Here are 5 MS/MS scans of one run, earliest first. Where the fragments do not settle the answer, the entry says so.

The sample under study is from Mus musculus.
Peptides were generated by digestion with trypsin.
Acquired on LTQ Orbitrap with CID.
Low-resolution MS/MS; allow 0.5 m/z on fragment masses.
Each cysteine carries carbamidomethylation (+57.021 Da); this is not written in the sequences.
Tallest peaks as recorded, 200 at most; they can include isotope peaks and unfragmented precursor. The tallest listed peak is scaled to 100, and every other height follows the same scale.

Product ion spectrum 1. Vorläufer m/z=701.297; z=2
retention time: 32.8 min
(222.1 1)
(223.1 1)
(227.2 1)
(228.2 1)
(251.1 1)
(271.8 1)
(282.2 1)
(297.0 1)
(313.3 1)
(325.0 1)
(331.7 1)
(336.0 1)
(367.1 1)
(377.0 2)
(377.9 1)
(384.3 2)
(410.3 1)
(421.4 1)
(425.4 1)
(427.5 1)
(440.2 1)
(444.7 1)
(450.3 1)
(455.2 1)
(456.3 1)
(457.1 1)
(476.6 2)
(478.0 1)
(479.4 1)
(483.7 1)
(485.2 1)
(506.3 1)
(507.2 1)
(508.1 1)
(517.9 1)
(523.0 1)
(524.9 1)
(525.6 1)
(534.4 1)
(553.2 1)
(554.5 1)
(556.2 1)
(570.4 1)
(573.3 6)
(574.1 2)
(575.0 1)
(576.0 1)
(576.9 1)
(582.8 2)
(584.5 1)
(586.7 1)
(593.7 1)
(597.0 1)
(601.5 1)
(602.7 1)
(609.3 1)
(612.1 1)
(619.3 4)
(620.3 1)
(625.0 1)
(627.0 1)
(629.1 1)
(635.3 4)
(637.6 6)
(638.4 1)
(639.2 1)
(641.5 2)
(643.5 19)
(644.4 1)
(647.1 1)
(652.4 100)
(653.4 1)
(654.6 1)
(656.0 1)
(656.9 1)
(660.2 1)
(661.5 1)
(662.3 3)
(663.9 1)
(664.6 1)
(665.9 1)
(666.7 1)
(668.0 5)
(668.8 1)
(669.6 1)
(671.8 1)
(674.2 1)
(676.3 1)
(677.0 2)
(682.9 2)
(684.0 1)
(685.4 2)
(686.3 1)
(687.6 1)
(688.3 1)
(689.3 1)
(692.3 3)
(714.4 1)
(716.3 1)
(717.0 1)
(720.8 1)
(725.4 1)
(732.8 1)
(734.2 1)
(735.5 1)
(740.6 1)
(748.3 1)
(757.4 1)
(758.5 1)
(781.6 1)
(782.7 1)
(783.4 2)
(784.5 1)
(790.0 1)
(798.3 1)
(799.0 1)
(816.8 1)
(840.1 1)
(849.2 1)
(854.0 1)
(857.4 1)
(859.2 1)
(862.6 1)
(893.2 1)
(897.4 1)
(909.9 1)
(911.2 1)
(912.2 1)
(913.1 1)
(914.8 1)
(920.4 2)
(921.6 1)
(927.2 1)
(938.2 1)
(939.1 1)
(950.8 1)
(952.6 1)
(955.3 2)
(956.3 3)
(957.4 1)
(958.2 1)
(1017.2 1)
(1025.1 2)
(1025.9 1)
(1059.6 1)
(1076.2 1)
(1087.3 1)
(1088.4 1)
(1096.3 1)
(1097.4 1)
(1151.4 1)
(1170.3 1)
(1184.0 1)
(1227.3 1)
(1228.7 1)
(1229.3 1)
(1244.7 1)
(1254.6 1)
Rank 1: RASS[+79.9663]ADDIEAMR, uncertain, 55% / RAS[+79.9663]SADDIEAMR, outside chance, 35%
Positional isomers that this scan does not fully resolve.
Species: Mus musculus
Fragment matches for the first candidate:
619.3	y5
620.3	y5 isotope
652.4	p-H3PO4++
668.0	b6
668.8	b6 isotope
685.4	b7-H3PO4
686.3	b7-H3PO4 isotope
692.3	p-H2O++
783.4	b7
784.5	b7 isotope
1025.1	b9
1025.9	b9 isotope

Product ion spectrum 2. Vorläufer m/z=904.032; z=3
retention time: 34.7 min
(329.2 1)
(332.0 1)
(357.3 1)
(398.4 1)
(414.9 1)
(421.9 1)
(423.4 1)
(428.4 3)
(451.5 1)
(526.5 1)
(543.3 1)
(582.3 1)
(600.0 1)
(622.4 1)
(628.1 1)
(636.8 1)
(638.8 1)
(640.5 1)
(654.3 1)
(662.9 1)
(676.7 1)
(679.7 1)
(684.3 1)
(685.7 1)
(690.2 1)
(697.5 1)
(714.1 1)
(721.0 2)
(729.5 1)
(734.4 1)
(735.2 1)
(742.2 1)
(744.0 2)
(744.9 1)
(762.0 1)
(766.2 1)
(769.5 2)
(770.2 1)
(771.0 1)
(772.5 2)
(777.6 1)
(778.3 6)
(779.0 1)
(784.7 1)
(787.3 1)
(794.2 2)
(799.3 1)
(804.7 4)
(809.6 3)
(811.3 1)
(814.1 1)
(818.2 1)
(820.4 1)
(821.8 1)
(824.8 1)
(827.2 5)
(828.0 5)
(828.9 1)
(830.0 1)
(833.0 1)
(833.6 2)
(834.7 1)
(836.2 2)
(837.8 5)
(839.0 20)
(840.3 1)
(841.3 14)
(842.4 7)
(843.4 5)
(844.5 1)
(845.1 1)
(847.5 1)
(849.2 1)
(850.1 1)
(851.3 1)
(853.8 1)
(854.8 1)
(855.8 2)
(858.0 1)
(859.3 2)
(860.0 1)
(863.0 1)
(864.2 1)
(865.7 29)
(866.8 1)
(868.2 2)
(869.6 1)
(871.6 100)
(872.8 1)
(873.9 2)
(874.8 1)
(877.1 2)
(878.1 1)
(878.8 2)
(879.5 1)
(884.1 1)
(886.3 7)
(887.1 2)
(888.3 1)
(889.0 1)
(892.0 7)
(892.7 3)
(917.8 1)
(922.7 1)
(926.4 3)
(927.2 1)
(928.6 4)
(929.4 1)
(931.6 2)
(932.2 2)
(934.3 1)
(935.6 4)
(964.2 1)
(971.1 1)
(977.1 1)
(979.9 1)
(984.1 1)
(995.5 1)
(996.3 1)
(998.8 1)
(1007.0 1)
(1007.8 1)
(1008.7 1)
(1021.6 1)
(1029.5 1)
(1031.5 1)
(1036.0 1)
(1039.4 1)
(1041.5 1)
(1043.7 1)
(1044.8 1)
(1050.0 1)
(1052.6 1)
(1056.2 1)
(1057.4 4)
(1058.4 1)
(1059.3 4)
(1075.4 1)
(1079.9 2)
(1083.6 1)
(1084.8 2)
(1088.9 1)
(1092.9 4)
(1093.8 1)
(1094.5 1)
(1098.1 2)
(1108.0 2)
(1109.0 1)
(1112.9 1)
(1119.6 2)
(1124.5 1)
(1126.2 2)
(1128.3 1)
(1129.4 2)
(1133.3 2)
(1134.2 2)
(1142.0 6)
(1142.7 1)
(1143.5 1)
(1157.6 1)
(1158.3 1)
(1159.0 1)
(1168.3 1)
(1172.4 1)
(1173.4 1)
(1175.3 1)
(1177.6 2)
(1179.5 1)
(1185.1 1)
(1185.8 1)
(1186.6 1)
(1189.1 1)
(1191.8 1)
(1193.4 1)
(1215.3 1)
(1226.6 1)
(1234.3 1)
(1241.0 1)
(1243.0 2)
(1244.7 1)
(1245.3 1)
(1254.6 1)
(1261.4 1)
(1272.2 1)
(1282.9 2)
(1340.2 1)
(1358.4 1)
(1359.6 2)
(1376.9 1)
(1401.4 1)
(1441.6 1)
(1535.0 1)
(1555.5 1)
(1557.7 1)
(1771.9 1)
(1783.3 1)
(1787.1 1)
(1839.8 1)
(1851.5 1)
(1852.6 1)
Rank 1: LSKS[+79.9663]GS[+79.9663]EDEMKDADESPGSGDAPLK, uncertain, 40% / LS[+79.9663]KSGS[+79.9663]EDEMKDADESPGSGDAPLK, uncertain, 40% / LS[+79.9663]KS[+79.9663]GSEDEMKDADESPGSGDAPLK, outside chance, 20%
Positional isomers that this scan does not fully resolve.
Species: Mus musculus
Fragment matches for the first candidate:
428.4	y4
778.3	b14-H3PO4++
804.7	y23-H3PO4+++
809.6	y16++
827.2	b14++
841.3	y9
842.4	y9 isotope
865.7	y17-NH3++
871.6	p-H3PO4+++
873.9	y17++
886.3	b16-H3PO4++
892.0	b15++
926.4	b16-H2O++
928.6	y10
929.4	y10 isotope
1057.4	y11
1058.4	y11 isotope
1059.3	y21-H3PO4++
1092.9	b21-H3PO4++
1108.0	y21++
1142.0	b21++

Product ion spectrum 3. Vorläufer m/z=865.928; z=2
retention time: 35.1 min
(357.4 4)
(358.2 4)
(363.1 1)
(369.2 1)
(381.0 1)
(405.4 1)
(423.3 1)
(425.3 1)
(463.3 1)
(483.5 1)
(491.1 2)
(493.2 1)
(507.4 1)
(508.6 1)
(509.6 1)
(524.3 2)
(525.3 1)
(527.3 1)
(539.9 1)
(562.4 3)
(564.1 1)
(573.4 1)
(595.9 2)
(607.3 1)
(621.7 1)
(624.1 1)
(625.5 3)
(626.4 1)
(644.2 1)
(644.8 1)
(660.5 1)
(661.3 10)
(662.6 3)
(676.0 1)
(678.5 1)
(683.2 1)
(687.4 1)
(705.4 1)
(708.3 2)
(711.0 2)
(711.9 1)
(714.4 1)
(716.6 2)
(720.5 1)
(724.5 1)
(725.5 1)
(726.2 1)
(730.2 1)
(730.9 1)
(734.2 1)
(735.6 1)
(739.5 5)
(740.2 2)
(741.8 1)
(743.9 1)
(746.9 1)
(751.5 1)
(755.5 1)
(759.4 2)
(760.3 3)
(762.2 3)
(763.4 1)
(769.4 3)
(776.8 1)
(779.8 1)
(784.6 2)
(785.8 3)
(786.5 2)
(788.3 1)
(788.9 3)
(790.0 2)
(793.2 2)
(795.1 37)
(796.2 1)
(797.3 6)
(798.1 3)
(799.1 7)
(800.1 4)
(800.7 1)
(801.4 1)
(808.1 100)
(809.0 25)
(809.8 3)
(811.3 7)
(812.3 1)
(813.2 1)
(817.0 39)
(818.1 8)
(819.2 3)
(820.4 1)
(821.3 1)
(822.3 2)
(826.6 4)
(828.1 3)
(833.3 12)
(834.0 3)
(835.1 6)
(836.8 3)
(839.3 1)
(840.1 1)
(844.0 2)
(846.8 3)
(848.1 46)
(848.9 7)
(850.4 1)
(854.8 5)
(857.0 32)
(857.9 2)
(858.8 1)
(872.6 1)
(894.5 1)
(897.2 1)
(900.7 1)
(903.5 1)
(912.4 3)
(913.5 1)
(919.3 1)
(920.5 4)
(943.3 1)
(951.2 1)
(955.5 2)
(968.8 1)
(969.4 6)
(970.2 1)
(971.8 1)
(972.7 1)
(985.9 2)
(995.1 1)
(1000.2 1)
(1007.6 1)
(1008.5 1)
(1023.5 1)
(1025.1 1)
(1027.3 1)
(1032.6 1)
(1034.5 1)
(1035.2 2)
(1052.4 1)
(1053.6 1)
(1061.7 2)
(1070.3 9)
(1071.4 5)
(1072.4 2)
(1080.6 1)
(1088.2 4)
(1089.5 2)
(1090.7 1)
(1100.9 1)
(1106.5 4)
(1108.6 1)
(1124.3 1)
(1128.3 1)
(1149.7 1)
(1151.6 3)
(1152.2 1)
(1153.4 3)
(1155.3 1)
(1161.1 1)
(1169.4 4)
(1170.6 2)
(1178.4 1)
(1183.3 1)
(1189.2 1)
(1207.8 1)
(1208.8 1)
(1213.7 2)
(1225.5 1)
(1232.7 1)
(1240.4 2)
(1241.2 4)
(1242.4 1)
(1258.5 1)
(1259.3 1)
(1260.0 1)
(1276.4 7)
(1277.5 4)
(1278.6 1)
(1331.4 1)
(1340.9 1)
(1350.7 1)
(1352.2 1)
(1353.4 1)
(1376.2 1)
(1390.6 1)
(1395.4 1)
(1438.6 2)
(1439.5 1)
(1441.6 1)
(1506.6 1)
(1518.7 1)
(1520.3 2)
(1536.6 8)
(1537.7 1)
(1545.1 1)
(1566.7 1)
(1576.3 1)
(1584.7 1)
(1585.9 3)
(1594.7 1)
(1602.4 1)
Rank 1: HGPAQAVTGTSVTS[+79.9663]PIK, secure, 98%
Calculated monoisotopic mass: 1729.8400 Da | Intensity explained: 24% | Species: Mus musculus | Order taken from the database: P3-A6, S11-V12, T13-S14, P15-K17
Fragment matches:
357.4	y3
562.4	b6
661.3	b7
762.2	b8
797.3	y16++
811.3	y7
812.3	y7 isotope
817.0	p-H3PO4++
857.0	p-H2O++
912.4	y8
913.5	y8 isotope
920.5	b10
969.4	y9
1070.3	y10
1106.5	b12
1151.6	y11-H2O
1169.4	y11
1438.6	y15-H3PO4
1439.5	y15-H3PO4 isotope
1536.6	y15
1537.7	y15 isotope

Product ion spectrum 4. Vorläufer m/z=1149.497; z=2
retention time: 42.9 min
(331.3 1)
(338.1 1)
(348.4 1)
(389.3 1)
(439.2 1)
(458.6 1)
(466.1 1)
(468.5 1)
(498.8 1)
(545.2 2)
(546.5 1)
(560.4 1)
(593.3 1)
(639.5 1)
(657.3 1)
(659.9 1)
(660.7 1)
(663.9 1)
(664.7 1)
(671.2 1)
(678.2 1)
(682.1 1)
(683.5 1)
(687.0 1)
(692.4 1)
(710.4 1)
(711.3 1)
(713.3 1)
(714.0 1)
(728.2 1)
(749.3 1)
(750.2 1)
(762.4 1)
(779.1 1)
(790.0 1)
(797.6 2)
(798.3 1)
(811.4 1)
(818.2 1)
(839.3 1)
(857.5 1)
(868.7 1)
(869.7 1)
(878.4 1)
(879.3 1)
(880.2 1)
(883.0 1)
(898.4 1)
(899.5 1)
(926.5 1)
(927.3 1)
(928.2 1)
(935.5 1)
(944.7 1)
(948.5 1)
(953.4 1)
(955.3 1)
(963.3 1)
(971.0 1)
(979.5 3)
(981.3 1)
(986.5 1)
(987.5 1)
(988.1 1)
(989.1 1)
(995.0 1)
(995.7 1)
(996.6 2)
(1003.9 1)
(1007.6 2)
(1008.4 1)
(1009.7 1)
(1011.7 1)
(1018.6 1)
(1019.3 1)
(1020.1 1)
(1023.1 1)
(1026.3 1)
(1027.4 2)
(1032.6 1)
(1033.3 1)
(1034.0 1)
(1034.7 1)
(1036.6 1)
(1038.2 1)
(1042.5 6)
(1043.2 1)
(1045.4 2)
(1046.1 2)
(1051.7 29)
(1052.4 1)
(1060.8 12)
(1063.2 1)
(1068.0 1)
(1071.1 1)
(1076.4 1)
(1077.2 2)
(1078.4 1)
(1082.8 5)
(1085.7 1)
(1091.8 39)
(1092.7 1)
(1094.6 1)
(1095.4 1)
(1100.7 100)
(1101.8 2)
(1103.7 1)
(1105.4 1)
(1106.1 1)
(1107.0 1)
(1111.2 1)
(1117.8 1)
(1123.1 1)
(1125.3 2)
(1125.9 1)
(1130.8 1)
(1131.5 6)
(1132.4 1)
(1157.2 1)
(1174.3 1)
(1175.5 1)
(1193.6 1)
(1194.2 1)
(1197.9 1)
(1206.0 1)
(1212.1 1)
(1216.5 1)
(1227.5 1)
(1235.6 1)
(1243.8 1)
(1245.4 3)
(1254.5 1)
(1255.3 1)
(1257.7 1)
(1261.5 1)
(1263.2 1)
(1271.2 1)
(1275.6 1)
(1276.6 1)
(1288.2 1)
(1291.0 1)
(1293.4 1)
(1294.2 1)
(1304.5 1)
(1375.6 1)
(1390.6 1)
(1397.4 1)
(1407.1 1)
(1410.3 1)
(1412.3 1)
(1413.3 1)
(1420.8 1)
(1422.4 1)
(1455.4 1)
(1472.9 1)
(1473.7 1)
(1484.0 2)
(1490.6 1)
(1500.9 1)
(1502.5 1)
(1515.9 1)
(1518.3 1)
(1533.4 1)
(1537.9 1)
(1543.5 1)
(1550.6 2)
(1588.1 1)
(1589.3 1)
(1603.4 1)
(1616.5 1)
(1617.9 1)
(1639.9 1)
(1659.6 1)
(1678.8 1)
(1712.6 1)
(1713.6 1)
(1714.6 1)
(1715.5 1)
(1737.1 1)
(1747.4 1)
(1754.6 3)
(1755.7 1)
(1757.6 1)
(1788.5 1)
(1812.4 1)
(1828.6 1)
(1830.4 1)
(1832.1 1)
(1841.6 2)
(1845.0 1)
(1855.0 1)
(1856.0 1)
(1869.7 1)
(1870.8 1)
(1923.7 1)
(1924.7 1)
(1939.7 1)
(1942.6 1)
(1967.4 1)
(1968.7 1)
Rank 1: HAFS[+79.9663]PVASVES[+79.9663]ASGETLHSPK, uncertain, 60% / HAFSPVAS[+79.9663]VES[+79.9663]ASGETLHSPK, outside chance, 15% / HAFS[+79.9663]PVASVESASGETLHS[+79.9663]PK, outside chance, 10%
Positional isomers that this scan does not fully resolve.
Fragment matches for the first candidate:
996.6	y19-H3PO4++
1027.4	b20-H3PO4++
1045.4	y19++
1100.7	p-H3PO4++
1245.4	b12-H3PO4

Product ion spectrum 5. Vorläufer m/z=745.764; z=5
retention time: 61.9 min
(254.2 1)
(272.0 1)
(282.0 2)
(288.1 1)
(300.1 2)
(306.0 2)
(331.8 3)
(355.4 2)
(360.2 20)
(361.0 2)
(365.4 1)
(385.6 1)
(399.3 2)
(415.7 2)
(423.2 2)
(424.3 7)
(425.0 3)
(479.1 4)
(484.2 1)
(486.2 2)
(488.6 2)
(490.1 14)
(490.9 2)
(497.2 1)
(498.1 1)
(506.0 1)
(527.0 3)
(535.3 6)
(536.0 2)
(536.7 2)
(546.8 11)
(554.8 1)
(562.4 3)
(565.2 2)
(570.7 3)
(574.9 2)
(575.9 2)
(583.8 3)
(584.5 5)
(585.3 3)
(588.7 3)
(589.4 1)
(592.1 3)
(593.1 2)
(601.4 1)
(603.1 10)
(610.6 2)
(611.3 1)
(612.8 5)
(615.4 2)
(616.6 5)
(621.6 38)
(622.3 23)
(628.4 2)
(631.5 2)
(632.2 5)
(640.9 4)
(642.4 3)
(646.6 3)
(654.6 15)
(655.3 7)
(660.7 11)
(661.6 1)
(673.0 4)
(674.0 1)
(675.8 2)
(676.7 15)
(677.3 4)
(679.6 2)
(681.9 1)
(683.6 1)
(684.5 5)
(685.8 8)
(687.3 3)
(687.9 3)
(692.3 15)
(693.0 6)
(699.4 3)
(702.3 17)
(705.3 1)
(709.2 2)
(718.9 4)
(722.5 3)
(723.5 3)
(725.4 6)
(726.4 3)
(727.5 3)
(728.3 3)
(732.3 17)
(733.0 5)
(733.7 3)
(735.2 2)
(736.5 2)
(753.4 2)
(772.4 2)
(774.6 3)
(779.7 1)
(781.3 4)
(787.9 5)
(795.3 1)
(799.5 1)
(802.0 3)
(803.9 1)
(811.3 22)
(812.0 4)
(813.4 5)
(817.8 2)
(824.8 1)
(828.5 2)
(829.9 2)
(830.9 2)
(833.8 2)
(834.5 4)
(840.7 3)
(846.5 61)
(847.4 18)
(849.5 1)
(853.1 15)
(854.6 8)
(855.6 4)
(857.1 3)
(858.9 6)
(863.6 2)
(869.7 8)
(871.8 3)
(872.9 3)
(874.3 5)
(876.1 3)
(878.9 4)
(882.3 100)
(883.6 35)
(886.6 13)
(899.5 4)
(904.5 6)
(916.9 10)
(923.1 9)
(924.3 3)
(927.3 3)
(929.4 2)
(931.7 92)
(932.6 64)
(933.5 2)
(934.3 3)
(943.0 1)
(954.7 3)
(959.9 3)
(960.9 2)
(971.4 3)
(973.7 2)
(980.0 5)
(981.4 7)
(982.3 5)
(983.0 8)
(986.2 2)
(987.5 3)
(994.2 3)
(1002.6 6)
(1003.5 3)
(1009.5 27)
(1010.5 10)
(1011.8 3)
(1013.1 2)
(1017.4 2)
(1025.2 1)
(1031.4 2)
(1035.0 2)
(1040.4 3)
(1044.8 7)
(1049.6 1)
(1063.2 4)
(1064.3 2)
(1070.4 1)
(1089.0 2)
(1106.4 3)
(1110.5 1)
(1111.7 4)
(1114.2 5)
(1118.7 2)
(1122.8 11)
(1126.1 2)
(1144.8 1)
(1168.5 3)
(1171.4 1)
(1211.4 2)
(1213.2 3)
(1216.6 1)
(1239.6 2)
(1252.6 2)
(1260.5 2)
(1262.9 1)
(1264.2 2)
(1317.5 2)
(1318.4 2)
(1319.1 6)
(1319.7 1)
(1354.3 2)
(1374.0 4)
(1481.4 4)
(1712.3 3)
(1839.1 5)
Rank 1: LRS[+79.9663]QSECQVLAEPEGVVAADWDILMQPPPRPR, uncertain, 50% / LRSQS[+79.9663]ECQVLAEPEGVVAADWDILMQPPPRPR, uncertain, 45%
Positional isomers that this scan does not fully resolve.
Species: Mus musculus
Fragment matches for the first candidate:
360.2	y6++
486.2	b8-H3PO4++
490.1	y8++
603.1	y10++
621.6	y16+++
622.3	y5
654.6	y17+++
660.7	y11++
676.7	b11++
692.3	b12-H3PO4++
702.3	y6-NH3
732.3	b12-H2O++
781.3	b6
811.3	y13++
846.5	y14++
853.1	y23+++
854.6	b14++
882.3	y15++
883.6	b16-H3PO4++
886.6	y24+++
931.7	y16++
971.4	b8-H3PO4
1009.5	y18++
1122.8	y20++
1168.5	b9